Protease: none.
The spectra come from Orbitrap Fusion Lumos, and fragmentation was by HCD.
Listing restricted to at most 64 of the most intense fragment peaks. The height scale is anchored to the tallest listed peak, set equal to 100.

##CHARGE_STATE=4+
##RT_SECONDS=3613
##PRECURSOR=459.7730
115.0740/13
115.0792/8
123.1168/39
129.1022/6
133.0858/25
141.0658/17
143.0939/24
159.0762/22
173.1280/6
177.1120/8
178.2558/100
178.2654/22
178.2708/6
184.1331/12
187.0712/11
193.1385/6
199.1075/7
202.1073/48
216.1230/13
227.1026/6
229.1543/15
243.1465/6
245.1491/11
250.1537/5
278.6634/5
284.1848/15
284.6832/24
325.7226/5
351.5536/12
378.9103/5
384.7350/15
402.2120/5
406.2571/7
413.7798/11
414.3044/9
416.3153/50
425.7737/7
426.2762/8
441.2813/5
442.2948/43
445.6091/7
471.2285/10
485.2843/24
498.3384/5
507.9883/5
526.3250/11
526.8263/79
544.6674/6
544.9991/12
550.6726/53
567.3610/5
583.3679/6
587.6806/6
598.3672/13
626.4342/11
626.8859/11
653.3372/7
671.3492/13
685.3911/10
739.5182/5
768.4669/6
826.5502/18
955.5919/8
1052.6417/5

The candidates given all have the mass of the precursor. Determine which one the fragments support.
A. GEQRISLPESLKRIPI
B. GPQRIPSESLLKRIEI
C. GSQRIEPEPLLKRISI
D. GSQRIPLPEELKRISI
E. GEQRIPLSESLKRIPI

(A)
How many b and y ions does each candidate match? 17 for A, 0 for B, 2 for C, 0 for D and 12 for E.

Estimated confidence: 0.99
Explained peaks: {"159.08": "a2", "187.07": "b2", "229.15": "y2", "351.55": "y9³⁺", "413.78": "y7²⁺", "471.23": "b4", "485.28": "int QRIS", "498.34": "y4", "507.99": "y13³⁺", "526.83": "y9²⁺", "550.67": "y14³⁺", "583.37": "y10²⁺", "626.43": "y5", "626.89": "y11²⁺", "653.34": "b6-H2O", "671.35": "b6", "739.52": "y6", "826.55": "y7", "955.59": "y8", "1052.64": "y9"}